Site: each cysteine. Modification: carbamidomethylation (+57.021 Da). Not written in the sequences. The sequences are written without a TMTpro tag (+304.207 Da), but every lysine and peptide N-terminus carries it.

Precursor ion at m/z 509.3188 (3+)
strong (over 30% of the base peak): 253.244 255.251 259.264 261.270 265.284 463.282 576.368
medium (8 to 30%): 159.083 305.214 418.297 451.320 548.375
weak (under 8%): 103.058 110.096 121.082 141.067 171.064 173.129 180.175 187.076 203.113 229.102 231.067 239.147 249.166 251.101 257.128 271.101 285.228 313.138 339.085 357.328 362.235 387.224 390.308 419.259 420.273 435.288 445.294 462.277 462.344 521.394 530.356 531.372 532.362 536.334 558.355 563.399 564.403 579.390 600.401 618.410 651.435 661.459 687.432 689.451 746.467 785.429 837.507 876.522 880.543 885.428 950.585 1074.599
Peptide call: GTLLGESLK
Estimated confidence: high
Other candidates: nothing close
Modifications: only the fixed ones | Precursor mass error: -1.7 ppm | Explained intensity: 22% | Residues the ladder does not order: none
Matched peaks: intact tag = 305.214, b1+ = 362.235, a2+ = 435.288, y1+ = 451.320, b2+ = 463.282, a3+ = 548.375, b3-H2O+ = 558.355, y2+ = 564.403, b3+ = 576.368, y3+ = 651.435, a4+ = 661.459, b4+ = 689.451, b5+ = 746.467, y5+ = 837.507, y6+ = 950.585

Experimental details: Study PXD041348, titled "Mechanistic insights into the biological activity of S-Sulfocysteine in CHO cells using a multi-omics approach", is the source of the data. Source organism: Cricetulus griseus. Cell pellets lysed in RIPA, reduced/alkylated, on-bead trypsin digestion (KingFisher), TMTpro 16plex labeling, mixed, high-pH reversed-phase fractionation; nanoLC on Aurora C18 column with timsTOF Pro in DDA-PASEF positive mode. Cleaved with trypsin. Spectra were acquired on timsTOF Pro.